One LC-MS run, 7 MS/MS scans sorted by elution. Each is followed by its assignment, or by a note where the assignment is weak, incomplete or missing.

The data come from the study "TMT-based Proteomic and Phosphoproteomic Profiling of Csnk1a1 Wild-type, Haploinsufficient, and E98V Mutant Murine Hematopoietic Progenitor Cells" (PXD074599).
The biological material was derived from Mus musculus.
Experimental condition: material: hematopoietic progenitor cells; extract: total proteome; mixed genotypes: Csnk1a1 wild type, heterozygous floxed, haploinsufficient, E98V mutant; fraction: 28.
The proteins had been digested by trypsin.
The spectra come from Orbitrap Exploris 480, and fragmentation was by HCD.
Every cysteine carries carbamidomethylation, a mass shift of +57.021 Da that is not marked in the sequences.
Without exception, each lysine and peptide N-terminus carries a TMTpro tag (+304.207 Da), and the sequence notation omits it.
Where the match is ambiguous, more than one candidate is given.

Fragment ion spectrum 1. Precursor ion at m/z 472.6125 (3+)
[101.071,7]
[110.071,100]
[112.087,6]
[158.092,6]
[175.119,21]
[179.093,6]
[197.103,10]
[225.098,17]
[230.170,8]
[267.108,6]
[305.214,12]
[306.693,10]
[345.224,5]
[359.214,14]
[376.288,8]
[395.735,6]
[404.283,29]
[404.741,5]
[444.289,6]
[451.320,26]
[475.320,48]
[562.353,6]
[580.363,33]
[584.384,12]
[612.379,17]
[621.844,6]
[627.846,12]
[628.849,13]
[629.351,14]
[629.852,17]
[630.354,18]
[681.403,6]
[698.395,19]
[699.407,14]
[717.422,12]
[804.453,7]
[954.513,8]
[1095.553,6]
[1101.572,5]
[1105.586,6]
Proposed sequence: VAHSHEK (prob. 99%)
Protein: Elongin-A (Eloa, Q8CB77) | Observed mass: 1414.816 Da | Residues whose order the peaks leave open: none
Peak assignments:
110.071,immonium H
197.103,int HS-CO
225.098,int HS
267.108,int HE
305.214,intact tag
306.693,b3++
359.214,y3++
376.288,a1
404.283,b1
451.320,y1
475.320,b2
562.353,y2-H2O
580.363,y2
584.384,a3
612.379,b3
681.403,b4-H2O
699.407,b4
717.422,y3
804.453,y4

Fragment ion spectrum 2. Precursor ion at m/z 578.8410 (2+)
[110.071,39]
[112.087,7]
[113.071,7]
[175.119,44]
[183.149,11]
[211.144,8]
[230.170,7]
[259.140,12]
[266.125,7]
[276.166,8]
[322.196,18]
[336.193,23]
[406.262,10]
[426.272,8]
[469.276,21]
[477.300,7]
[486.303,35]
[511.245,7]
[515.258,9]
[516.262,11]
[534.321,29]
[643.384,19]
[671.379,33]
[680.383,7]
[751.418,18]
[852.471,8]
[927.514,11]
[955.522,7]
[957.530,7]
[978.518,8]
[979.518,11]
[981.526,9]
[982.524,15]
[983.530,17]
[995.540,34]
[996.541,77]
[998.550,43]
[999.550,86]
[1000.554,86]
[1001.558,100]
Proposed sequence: TAGHPLTR (prob. 99%)
Protein: Tyrosine-protein phosphatase non-receptor type 7 (Ptpn7, Q8BUM3) | Observed mass: 1155.667 Da | Residues whose order the peaks leave open: P5-L6
Peak assignments:
110.071,immonium H
112.087,immonium R-NH3
175.119,y1
259.140,y2-NH3
266.125,int AGH
276.166,y2
336.193,b4++
406.262,b1
469.276,y4-NH3
477.300,b2
486.303,y4
534.321,b3
643.384,a4
671.379,b4
680.383,y6
751.418,y7

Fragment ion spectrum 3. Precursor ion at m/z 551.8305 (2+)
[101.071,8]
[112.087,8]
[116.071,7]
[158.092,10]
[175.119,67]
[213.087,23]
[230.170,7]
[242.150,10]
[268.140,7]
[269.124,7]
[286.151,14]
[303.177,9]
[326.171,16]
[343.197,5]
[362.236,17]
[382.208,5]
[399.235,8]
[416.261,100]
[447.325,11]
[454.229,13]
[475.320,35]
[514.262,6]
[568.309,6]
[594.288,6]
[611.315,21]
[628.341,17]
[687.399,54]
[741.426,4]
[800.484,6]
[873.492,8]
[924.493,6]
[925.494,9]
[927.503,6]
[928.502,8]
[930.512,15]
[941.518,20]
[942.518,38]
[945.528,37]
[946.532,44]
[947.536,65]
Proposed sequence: GLPDLQR (prob. 95%)
Protein: Acetoacetyl-CoA synthetase (Aacs, Q9D2R0) | Observed mass: 1101.646 Da | Residues whose order the peaks leave open: P3-D4
Peak assignments:
101.071,immonium Q
112.087,immonium R-NH3
158.092,y1-NH3
175.119,y1
213.087,int PD
242.150,int LQ
286.151,y2-NH3
303.177,y2
326.171,int LPD
362.236,b1
399.235,y3-NH3
416.261,y3
447.325,a2
454.229,int PDLQ
475.320,b2
514.262,y4-NH3
611.315,y5-NH3
628.341,y5
687.399,b4
741.426,y6
800.484,b5

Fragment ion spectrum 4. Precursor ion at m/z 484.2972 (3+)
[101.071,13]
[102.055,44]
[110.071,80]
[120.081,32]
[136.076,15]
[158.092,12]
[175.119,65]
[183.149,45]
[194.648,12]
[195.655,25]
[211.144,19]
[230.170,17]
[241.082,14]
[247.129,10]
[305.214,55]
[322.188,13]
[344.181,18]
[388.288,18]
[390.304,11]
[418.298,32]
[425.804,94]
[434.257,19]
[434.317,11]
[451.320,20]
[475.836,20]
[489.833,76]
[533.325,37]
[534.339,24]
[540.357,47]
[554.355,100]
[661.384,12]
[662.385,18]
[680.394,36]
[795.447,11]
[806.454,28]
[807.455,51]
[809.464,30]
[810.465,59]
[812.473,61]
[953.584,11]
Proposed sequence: IKQEPLD (prob. 65%); or IKQEPID (prob. 15%); or LKQEPLD (prob. 15%)
Observed mass: 1449.870 Da
Peak assignments for the first candidate:
101.071,immonium Q
102.055,immonium E
247.129,y2
305.214,intact tag
344.181,y3
390.304,a1
418.298,b1
425.804,b2++
489.833,b3++
554.355,b4++

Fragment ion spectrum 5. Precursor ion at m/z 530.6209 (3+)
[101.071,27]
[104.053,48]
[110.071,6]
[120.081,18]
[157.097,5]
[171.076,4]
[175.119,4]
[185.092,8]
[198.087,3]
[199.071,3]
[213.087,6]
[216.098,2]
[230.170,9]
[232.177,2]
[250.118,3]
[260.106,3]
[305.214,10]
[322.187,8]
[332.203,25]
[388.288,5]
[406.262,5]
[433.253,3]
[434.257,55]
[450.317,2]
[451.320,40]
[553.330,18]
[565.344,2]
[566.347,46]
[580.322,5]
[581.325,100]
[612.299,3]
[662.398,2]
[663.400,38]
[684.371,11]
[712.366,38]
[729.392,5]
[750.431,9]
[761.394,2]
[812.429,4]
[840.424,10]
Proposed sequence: EFMQSPDK (prob. 99%)
Protein: Proton-activated chloride channel (Pacc1, Q9D771) | Observed mass: 1588.841 Da | Residues whose order the peaks leave open: none
Peak assignments:
101.071,immonium Q
104.053,immonium M
120.081,immonium F
157.097,int SP-CO
185.092,int SP
198.087,int QS-H2O
213.087,int PD
216.098,int QS
260.106,int MQ
305.214,intact tag
332.203,y3++
406.262,a1
434.257,b1
451.320,y1
553.330,a2
566.347,y2
581.325,b2
663.400,y3
684.371,a3
712.366,b3
750.431,y4
812.429,a4
840.424,b4

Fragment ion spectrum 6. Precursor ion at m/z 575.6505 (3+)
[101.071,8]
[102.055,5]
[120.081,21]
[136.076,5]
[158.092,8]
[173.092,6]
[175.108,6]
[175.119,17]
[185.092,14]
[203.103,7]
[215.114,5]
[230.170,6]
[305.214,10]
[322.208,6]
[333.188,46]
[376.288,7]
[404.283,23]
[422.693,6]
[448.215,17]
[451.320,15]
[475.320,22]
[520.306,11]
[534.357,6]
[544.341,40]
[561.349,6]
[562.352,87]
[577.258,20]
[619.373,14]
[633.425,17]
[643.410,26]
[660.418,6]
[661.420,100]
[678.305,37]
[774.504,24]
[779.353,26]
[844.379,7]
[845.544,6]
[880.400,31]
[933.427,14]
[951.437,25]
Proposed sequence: VASVLATTTEDTGR (prob. 99%)
Protein: Lysine-specific demethylase 4B (Kdm4b, Q91VY5) | Observed mass: 1723.930 Da | Residues whose order the peaks leave open: T12-G13
Peak assignments:
102.055,immonium E
158.092,y1-NH3
173.092,int AT
175.108,int TT-CO
175.119,y1
185.092,int TT-H2O
203.103,int TT
215.114,y2-NH3
305.214,intact tag
333.188,y3
376.288,a1
404.283,b1
448.215,y4
475.320,b2
534.357,a3
544.341,b3-H2O
562.352,b3
577.258,y5
633.425,a4
643.410,b4-H2O
661.420,b4
678.305,y6
774.504,b5
779.353,y7
845.544,b6
880.400,y8
933.427,y9-H2O
951.437,y9

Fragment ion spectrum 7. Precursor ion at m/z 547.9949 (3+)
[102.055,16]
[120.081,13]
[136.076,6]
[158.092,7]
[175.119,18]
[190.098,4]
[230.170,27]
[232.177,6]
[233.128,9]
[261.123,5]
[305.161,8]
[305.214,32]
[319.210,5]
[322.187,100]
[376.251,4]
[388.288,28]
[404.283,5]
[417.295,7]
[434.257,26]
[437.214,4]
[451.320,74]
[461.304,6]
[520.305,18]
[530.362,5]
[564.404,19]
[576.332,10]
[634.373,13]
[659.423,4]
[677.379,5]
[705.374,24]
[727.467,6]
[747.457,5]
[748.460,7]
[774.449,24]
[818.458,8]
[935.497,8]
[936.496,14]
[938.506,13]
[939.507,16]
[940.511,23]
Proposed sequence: AAEELPYLK (prob. 99%)
Protein: 6-phosphofructo-2-kinase/fructose-2,6-bisphosphatase 4 (Pfkfb4, Q6DTY7) | Observed mass: 1640.963 Da | Residues whose order the peaks leave open: A2-E3
Peak assignments:
102.055,immonium E
136.076,immonium Y
305.214,intact tag
376.251,b1
451.320,y1
564.404,y2
576.332,b3
677.379,a4
705.374,b4
727.467,y3
818.458,b5